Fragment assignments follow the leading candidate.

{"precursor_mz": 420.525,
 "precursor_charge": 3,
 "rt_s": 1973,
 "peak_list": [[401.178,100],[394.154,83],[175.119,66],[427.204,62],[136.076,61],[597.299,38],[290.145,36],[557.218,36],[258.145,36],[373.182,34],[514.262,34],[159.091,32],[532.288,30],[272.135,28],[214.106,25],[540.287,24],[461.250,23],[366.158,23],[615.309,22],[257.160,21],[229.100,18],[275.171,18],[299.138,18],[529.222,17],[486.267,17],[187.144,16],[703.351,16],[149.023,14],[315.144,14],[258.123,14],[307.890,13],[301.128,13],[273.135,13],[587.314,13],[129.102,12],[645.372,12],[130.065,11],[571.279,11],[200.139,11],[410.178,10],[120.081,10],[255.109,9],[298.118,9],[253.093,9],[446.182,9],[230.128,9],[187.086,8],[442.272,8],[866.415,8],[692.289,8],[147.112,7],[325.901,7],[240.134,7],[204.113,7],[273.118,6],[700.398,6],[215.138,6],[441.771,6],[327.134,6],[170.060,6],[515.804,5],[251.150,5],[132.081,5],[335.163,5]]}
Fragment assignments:
mz,ion
175.12,y1 +R
290.15,y2 +D
427.20,y3 +H
214.11,y3++
540.29,y4 +I
703.35,y5 +Y
866.42,y6 +Y
335.16,y7+++ +H
394.15,b3 +C[+39.9949]LH
557.22,b4 +Y
272.14,y2-H2O
273.12,y2-NH3
410.18,y3-NH3
229.10,a2
366.16,a3
529.22,a4
136.08,immonium Y
Putative peptide: C[+39.9949]LHYYIHDR 0.70
Neutral mass: 1258.553 Da

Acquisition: The peptides come from proteins digested with trypsin. Instrument for these spectra: Orbitrap Fusion.